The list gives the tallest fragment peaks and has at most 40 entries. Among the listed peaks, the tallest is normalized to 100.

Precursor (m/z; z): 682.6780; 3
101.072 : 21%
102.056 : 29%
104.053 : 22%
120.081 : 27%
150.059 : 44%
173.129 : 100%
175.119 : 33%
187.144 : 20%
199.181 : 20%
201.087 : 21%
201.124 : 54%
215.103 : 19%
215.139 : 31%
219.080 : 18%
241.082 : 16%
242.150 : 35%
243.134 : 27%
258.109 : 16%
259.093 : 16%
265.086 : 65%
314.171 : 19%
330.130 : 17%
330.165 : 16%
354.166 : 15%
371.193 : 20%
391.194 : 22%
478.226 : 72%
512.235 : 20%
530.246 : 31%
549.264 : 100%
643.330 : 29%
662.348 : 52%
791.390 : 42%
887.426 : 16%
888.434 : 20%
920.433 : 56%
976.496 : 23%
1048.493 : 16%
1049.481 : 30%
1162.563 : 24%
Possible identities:
  SLEAEILQLQ(deam)EELASSER 85%
  SLEAEILQ(deam)LQEELASSER 15%
These differ only in where the modification sits.
Mods: deamidation on Q10
Calculated monoisotopic mass: 2045.0164 Da
Precursor error: -2.1 ppm
Backbone bonds with an ion: 13 of 17
Organism: Homo sapiens
Precursor neutral mass: 2045.012 Da
Explained peaks, taking the likeliest candidate: 101.072 -> imm(Q), 102.056 -> imm(E), 173.129 -> a2, 175.119 -> y1, 201.087 -> internal EA, 201.124 -> b2, 215.139 -> internal LE-28, 241.082 -> internal Q(deam)E-18, 242.150 -> internal LQ, 243.134 -> internal LE, 259.093 -> internal Q(deam)E, 314.171 -> internal LEA, 330.130 -> internal EAE, 330.165 -> b3, 371.193 -> internal QLQ(deam), 391.194 -> y3, 478.226 -> y4, 512.235 -> b5-18, 530.246 -> b5, 549.264 -> y5, 643.330 -> b6, 662.348 -> y6, 791.390 -> y7, 920.433 -> y8, 1049.481 -> y9, 1162.563 -> y10

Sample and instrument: The sample was obtained from Homo sapiens. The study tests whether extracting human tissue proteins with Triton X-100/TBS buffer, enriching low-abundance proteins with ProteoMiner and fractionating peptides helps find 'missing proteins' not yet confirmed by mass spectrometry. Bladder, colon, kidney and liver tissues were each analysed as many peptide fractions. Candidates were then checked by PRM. Experimental condition: material: kidney tissue; method: LC-MS/MS, Q Exactive HF. The sample was digested using trypsin. Dissociation method: HCD.